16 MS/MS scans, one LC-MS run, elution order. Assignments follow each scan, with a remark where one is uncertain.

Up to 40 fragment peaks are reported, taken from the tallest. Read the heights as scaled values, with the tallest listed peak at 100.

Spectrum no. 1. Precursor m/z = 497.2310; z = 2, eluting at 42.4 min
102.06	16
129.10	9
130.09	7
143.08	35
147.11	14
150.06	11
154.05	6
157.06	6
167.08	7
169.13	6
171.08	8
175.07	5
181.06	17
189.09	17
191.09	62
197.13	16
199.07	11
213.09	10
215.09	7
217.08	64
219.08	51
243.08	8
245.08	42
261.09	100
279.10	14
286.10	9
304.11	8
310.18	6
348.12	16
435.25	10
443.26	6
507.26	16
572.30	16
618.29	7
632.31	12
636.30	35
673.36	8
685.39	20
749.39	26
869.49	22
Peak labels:
ion	m/z
a2	217.08
b2	245.08
y5	636.30
y6	749.39
y6-CH4SO	685.39
y5-CH4SO	572.30
E immonium	102.06
y4	507.26
y1	147.11
y1-H2O	129.10
y5-H2O	618.29
y1-NH3	130.09
y4-CH4SO	443.26
Plausible peptides: {"DEIENM(+15.99)VK": "99%"}

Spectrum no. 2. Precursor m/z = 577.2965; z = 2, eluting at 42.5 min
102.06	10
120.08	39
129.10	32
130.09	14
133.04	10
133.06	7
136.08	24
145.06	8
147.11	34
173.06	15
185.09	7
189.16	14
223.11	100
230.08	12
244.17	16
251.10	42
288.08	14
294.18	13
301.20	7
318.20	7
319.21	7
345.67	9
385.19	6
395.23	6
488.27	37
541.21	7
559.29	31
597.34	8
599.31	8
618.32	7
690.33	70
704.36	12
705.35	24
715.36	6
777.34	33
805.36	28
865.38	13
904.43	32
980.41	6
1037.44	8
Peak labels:
ion	m/z
y1	147.11
y1-H2O	129.10
y1-NH3	130.09
E immonium	102.06
y6	618.32
y8-NH3^2	385.19
y7	715.36
Plausible peptides: {"PAAGAAPAAAEEK": "65%"}

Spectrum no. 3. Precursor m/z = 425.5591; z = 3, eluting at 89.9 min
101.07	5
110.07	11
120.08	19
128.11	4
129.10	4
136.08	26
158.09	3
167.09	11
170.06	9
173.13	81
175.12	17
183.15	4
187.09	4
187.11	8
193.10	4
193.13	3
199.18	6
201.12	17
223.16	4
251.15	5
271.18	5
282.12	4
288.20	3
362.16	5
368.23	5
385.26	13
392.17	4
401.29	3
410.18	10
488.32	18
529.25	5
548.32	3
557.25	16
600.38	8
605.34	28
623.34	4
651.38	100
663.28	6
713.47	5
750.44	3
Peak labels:
ion	m/z
y5	605.34
Y immonium	136.08
F immonium	120.08
y1	175.12
b4	557.25
y3	385.26
H immonium	110.07
a1	167.09
b3	410.18
Q immonium	101.07
y3-NH3	368.23
a4	529.25
y2-NH3	271.18
b2	282.12
b3-H2O	392.17
y3^2	193.13
y1-NH3	158.09
y2	288.20
y4	548.32
Plausible peptides: {"H(+57.02)SQFIGYPIR": "50%", "(+57.02)-HSQFIGYPIR": "25%"}

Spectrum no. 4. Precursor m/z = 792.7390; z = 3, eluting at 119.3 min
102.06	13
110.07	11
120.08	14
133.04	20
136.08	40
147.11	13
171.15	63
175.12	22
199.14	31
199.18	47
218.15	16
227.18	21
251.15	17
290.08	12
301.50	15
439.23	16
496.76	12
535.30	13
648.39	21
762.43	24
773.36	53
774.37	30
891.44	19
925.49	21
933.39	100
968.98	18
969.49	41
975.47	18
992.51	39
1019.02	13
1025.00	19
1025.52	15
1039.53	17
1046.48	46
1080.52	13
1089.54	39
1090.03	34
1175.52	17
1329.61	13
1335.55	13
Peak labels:
ion	m/z
a2	199.18
y9	992.51
b2	227.18
y2	218.15
F immonium	120.08
y1	147.11
y9^2	496.76
Plausible peptides: {"LIGDAAK(+58.01)NQVAMNPTNTVFDAK": "35%"}

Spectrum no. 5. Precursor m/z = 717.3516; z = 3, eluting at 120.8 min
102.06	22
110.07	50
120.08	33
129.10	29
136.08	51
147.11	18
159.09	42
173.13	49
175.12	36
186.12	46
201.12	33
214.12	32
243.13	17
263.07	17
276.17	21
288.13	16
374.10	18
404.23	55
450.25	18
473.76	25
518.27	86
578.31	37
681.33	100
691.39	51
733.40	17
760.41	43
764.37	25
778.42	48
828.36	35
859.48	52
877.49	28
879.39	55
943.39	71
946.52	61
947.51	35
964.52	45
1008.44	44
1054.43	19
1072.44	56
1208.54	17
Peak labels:
ion	m/z
y6	681.33
y5	518.27
y8	943.39
b9-H2O	946.52
y9	1072.44
y8-CH4SO	879.39
y4	404.23
b8-H2O	859.48
Y immonium	136.08
b6	691.39
H immonium	110.07
int. LS-CO	173.13
b7	778.42
a2	186.12
b9	964.52
y9-CH4SO	1008.44
b7-H2O	760.41
b5	578.31
y1	175.12
y7	828.36
int. LS	201.12
b2	214.12
b8	877.49
b9-H2O^2	473.76
y7-CH4SO	764.37
E immonium	102.06
y2	276.17
y9-H2O	1054.43
b4	450.25
int. LE	243.13
int. DM(+15.99)	263.07
Plausible peptides: {"NVVHQLSVSLEDM(+15.99)YNGATR isolated at M+1": "99%"}

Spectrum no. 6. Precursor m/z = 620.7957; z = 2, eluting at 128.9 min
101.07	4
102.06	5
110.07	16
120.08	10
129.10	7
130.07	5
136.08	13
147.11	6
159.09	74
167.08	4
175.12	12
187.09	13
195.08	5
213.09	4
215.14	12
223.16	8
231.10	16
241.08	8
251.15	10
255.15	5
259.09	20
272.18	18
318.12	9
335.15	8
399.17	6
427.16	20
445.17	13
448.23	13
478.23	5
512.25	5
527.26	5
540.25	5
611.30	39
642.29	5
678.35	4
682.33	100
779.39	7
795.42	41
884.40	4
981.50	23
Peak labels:
ion	m/z
y5	682.33
W immonium	159.09
y6	795.42
y4	611.30
y7	981.50
b2	259.09
b3-H2O	427.16
a2	231.10
y3	448.23
b3	445.17
Y immonium	136.08
y1	175.12
y2-NH3	318.12
b2-H2O	241.08
y2	335.15
b4-H2O	540.25
a1	102.06
Plausible peptides: {"EEWIAYIC(+57.02)R isolated at M+1": "99%"}

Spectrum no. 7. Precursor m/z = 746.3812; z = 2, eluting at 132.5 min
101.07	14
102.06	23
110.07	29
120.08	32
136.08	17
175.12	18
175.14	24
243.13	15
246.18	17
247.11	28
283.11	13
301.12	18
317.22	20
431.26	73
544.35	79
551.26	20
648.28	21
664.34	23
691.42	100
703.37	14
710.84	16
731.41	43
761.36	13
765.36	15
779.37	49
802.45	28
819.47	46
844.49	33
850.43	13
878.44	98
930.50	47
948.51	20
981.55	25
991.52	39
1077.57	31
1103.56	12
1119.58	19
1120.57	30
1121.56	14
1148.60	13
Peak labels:
ion	m/z
y7	731.41
y8	844.49
H immonium	110.07
b2	247.11
y9	981.55
b5	648.28
y1	175.12
Y immonium	136.08
b6	761.36
Plausible peptides: {"(+26.02)-YGYTHLSAGDLLR": "30%"}

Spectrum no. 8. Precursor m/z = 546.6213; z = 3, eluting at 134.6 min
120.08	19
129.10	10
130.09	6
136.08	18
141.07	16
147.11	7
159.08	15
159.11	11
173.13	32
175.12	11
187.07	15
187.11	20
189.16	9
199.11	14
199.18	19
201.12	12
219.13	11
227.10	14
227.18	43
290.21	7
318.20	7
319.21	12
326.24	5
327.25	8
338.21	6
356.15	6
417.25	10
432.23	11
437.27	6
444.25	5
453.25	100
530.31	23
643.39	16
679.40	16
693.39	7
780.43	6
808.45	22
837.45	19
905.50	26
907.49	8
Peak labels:
ion	m/z
a2	173.13
y7	837.45
Y immonium	136.08
b2	201.12
y1	175.12
y3	417.25
y5	693.39
y6	780.43
Plausible peptides: {"SIAGGTGSGLGSYLLER": "90%"}

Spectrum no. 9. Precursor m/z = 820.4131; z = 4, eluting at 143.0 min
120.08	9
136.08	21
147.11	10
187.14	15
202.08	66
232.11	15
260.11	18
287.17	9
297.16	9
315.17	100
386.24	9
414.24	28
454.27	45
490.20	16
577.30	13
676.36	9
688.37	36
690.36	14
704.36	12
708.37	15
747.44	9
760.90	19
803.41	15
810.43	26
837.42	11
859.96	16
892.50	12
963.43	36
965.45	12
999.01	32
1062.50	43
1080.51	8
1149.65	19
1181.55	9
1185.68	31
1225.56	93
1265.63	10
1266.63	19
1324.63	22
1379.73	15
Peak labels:
ion	m/z
y9-H2O	1062.50
b18^2	999.01
b15^2	810.43
Y immonium	136.08
b14^2	760.90
b16^2	859.96
y6	708.37
a2	187.14
y6-H2O	690.36
b13^2	704.36
y7	837.42
y1	147.11
F immonium	120.08
y10	1181.55
y9	1080.51
Plausible peptides: {"TITSSYYRGAHGIIVVYDVTDQESFNNVK isolated at M+2": "90%"}

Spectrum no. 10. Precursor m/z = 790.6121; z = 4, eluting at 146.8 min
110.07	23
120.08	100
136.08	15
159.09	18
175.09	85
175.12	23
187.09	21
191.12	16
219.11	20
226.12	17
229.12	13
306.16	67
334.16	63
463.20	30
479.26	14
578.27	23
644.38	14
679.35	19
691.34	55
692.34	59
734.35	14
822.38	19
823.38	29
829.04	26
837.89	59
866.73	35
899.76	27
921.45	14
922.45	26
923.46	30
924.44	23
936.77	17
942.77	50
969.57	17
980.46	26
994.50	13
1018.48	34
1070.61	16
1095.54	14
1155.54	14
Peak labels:
ion	m/z
F immonium	120.08
a2	306.16
b2	334.16
y15^2	837.89
y25^3	942.77
y23^3	866.73
y9	1018.48
b3	463.20
y24^3	899.76
y18^2	980.46
y22^3	829.04
H immonium	110.07
y1	175.12
y10^2	578.27
W immonium	159.09
Y immonium	136.08
y5	644.38
y10	1155.54
int. EV	229.12
Plausible peptides: {"FWEVISDEH(+57.02)GIDPTGTYHGDSDLQLDR": "30%", "FWEVISDE(+57.02)HGIDPTGTYHGDSDLQLDR": "5%"}

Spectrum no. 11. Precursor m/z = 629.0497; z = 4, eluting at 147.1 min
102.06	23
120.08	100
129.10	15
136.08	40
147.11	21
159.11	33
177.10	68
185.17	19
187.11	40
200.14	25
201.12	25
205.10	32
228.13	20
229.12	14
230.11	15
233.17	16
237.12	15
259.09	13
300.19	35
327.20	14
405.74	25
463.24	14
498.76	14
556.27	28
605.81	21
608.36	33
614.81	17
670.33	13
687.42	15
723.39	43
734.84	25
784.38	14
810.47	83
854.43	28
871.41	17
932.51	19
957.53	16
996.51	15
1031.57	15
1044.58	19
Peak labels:
ion	m/z
F immonium	120.08
a2	177.10
y6	723.39
int. SV	187.11
Y immonium	136.08
int. SV-CO	159.11
y5	608.36
b2	205.10
y10^2	556.27
y7	854.43
y13^2	734.84
int. VT	201.12
E immonium	102.06
y11^2	605.81
y1	147.11
y16^2	871.41
y1-H2O	129.10
y9	996.51
y14^2	784.38
y9^2	498.76
int. VE	229.12
y8^2	463.24
y12^2	670.33
Plausible peptides: {"GFGFVTYSSVEEVDAAMN(+0.98)ARPHK": "98%"}

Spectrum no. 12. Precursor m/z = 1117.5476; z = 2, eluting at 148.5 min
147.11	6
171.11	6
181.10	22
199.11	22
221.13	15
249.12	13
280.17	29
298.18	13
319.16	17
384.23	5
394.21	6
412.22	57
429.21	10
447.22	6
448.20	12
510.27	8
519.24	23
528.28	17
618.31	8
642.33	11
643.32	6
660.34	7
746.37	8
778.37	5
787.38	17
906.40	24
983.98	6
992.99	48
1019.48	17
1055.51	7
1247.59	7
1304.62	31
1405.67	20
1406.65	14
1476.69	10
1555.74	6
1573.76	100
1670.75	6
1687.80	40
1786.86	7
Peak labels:
ion	m/z
y15	1573.76
int. PTVN	412.22
y19^2	992.99
y16	1687.80
y12	1304.62
int. PTV-H2O	280.17
y8	906.40
y5	519.24
int. PT-H2O	181.10
int. PT	199.11
y13	1405.67
b5-H2O	528.28
y15^2	787.38
y3	319.16
y9	1019.48
a2	221.13
int. PTV	298.18
b2	249.12
y4	448.20
b6-H2O	642.33
y14	1476.69
b4-H2O	429.21
y7	746.37
y6	618.31
b6	660.34
y11	1247.59
y17	1786.86
int. VA	171.11
b6-NH3	643.32
y1	147.11
y19-H2O^2	983.98
y15-H2O	1555.74
b4	447.22
y15-H2O^2	778.37
Plausible peptides: {"TFPTVNPATGEVIC(+57.02)QVAEGDK isolated at M+1": "99%"}

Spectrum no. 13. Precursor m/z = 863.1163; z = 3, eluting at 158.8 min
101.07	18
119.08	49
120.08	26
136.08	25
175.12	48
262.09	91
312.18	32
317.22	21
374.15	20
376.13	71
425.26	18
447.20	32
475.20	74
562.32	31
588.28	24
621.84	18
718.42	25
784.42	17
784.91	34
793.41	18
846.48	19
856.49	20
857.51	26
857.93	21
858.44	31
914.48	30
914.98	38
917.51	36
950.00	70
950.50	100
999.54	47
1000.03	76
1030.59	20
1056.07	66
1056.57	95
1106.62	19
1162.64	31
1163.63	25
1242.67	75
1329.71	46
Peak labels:
ion	m/z
y17^2+i	950.50
y19^2+i	1056.57
b2	262.09
y18^2+i	1000.03
y11	1242.67
b4	475.20
b3	376.13
y17^2	950.00
y19^2	1056.07
y1	175.12
y18^2	999.54
y12	1329.71
y16^2+i	914.98
y8	917.51
y14-NH3^2	784.91
y2	312.18
a4	447.20
y21^2	1162.64
y4	562.32
y16^2	914.48
y6	718.42
b5	588.28
y15^2	857.93
y9	1030.59
int. C(+57.02)NV	374.15
y7	846.48
y11^2	621.84
Q immonium	101.07
y3	425.26
y14^2	793.41
y14-H2O^2	784.42
Plausible peptides: {"TC(+57.02)NVLVALEQQSPDIAQGVHLHR isolated at M+2": "99%"}

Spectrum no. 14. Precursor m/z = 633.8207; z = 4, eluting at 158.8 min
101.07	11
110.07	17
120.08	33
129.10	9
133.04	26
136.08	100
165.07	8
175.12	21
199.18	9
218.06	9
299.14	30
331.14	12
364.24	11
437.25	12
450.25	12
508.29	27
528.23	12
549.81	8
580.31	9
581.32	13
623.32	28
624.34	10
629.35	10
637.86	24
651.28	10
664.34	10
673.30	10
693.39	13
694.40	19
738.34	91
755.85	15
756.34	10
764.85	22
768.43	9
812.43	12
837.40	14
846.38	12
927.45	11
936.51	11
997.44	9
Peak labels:
ion	m/z
Y immonium	136.08
y6	738.34
y5	623.32
y4	508.29
C(cam) immonium	133.04
b11^2	637.86
y1	175.12
b12^2	694.40
H immonium	110.07
b10^2	581.32
b6	693.39
y3	437.25
b3	364.24
b11-NH3^2	629.35
b5	580.31
y8	997.44
a2	199.18
Plausible peptides: {"IIHTDIKPENILM(+15.99)C(+57.02)VDDAYVR isolated at M+1": "99%"}

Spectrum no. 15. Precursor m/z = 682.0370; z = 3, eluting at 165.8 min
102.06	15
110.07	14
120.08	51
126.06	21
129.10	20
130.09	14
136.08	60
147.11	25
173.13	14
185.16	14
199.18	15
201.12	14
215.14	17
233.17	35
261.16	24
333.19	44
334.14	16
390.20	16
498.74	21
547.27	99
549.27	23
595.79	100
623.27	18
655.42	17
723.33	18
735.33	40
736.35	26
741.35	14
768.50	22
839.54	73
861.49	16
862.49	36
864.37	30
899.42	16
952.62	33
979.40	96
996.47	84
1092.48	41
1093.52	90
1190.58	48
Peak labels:
ion	m/z
y8	979.40
b8	839.54
y2	333.19
y9	1092.48
y6	735.33
b9	952.62
y7	864.37
y1	147.11
y4	549.27
b7	768.50
y1-H2O	129.10
E immonium	102.06
y1-NH3	130.09
Plausible peptides: {"VK(+57.02)VLGTLALIDEGETDWK": "70%"}

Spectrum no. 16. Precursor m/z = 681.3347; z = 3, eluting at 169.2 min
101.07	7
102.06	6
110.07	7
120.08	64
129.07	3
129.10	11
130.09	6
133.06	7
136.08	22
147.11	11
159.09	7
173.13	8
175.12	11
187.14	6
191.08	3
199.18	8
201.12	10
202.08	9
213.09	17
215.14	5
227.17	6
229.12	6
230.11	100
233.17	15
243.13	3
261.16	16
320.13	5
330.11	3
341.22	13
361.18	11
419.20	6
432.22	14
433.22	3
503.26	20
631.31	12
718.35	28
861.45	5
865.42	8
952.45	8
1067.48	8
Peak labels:
ion	m/z
F immonium	120.08
y7	718.35
y5	503.26
b2	261.16
a2	233.17
y4	432.22
y6	631.31
y3	361.18
y1	175.12
int. SL	201.12
int. SL-CO	173.13
int. LI-CO	199.18
y8	865.42
y10	1067.48
y9	952.45
Q immonium	101.07
int. LI	227.17
E immonium	102.06
int. LD	229.12
b8	861.45
int. IE-CO	215.14
int. AG	129.07
y8^2	433.22
int. IE	243.13
Plausible peptides: {"FLIEN(+0.98)GVSLDSFSQAAGER isolated at M+1": "90%"}

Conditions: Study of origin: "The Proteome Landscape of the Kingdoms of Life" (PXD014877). Experimental condition: organism: Gallus gallus; fraction: high-pH fraction 7. Cleavage enzyme: trypsin. The fragmentation method was HCD, and the measurements were made on Q Exactive.